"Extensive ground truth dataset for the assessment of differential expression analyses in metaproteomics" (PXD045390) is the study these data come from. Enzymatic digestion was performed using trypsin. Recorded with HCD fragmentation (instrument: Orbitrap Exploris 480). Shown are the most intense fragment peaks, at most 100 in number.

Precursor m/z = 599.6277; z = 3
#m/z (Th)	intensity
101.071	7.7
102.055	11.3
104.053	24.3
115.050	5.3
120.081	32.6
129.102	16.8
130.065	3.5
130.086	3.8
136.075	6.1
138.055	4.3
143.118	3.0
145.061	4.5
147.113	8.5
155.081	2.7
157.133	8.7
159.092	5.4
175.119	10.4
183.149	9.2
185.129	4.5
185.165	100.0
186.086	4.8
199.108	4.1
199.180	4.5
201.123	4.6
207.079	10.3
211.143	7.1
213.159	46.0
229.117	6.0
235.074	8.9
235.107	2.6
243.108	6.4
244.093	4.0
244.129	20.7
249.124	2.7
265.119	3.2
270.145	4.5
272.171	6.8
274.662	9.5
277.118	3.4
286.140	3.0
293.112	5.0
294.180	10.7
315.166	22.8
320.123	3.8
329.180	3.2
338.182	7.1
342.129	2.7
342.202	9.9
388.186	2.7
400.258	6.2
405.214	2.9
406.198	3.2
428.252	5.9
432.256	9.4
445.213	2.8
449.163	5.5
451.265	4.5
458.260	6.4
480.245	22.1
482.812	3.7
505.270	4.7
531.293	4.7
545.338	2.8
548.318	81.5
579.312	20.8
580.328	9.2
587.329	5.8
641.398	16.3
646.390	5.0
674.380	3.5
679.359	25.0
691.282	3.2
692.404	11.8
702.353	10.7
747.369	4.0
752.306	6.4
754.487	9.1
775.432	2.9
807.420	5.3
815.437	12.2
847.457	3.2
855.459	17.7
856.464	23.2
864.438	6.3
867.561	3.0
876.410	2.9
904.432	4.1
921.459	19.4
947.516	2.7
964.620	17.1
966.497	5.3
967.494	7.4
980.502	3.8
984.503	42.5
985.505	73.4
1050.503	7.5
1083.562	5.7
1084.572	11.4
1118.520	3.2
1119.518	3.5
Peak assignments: imm Q = 101.07, imm E = 102.06, imm M = 104.05, imm F = 120.08, imm Y = 136.08, b2 = 145.06, y1 = 175.12, internal GGQ = 243.11, internal EGG = 244.09, b3 = 244.13, y4^2+ = 274.66, internal IN(+0.98)G = 286.14, b4 = 315.17, internal N(+0.98)GF = 320.12, y2 = 338.18, a5 = 400.26, b5 = 428.25, internal N(+0.98)GFE = 449.16, y3 = 451.27, y4-17 = 531.29, y4 = 548.32, y5 = 679.36, b8 = 747.37, y6 = 807.42, y7 = 864.44, b9 = 876.41, y8-17 = 904.43, y8 = 921.46, y9 = 1050.50, b12 = 1118.52, b12 isotope = 1119.52
Putative IDs: {"SGVAIN(+0.98)GFEGGQMPIYR": 0.95}
Formula: C79H121N21O25S
Mass error: +2.8 ppm
Backbone bonds with an ion: 13 of 16
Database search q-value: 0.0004
Neutral mass: 1795.861 Da
Order not shown by the fragments: S1-G2, N6-F8